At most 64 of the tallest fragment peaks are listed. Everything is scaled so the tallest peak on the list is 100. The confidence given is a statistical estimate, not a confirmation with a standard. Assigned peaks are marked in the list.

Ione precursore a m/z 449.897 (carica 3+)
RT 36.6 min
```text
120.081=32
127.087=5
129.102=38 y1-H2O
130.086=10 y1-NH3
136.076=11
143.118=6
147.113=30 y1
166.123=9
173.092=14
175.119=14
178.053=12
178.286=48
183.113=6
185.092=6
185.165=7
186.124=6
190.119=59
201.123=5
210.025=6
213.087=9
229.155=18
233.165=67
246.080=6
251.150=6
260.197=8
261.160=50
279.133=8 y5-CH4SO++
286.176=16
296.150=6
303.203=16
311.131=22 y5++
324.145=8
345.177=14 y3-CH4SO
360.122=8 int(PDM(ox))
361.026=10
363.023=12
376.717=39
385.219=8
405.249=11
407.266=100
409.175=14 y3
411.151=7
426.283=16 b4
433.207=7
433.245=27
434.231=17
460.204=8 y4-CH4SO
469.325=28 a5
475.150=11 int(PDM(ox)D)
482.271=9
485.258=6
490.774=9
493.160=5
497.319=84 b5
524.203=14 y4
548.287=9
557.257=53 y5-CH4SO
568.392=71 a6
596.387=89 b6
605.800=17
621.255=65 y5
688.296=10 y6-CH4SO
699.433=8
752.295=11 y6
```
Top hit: RGVLAVMPDM(ox)DK
Conf.: 0.99
Modified residues: oxidation on M10 | Formula: C56H98N16O18S2 | Share of listed intensity explained: 44% | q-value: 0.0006 | Protein: Polyribonucleotide nucleotidyltransferase (pnp, Q8X9M3) | Residues: 409-420 | Observed mass: 1346.669 Da

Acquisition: The sample was taken from Escherichia coli. Conditions of this sample: run type: fraction series; strain: K12; material: affinity pull-down eluate from cell lysate; genotype: SPA-tagged rpoB; treatment: anti-FLAG pull-down, bait RpoB; extract: sulfo-SDA crosslinked tryptic peptides, peptide size exclusion fraction; fraction: SEC fraction 10. Peptides were produced with trypsin as the protease. The mass spectrometer was Orbitrap Fusion Lumos.